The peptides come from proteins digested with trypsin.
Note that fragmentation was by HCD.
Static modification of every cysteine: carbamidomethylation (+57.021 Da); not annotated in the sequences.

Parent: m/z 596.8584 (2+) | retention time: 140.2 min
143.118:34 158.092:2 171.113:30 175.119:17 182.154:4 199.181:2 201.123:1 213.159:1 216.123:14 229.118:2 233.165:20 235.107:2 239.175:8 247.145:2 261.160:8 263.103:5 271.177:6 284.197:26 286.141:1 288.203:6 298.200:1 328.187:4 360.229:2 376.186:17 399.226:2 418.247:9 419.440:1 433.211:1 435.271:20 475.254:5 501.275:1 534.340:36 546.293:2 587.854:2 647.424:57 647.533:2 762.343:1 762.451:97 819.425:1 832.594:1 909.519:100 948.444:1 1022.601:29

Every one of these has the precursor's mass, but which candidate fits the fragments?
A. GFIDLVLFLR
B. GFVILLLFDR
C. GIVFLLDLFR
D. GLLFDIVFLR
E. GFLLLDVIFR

Pick D, GLLFDIVFLR.

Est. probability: 99%
Ion assignments: 175.119 = y1, 288.203 = y2, 435.271 = y3, 534.340 = y4, 647.424 = y5, 762.451 = y6, 909.519 = y7, 1022.601 = y8, 171.113 = b2, 284.197 = b3, 546.293 = b5, 158.092 = y1-NH3, 271.177 = y2-NH3, 418.247 = y3-NH3, 143.118 = a2, 587.854 = prec-H2O 2+, 201.123 = int DI-CO, 213.159 = int IV, 229.118 = int DI, 233.165 = int LF-CO, 235.107 = int FD-CO, 247.145 = int VF, 261.160 = int LF, 263.103 = int FD, 328.187 = int DIV, 360.229 = int IVF, 376.186 = int LFD, 475.254 = int FDIV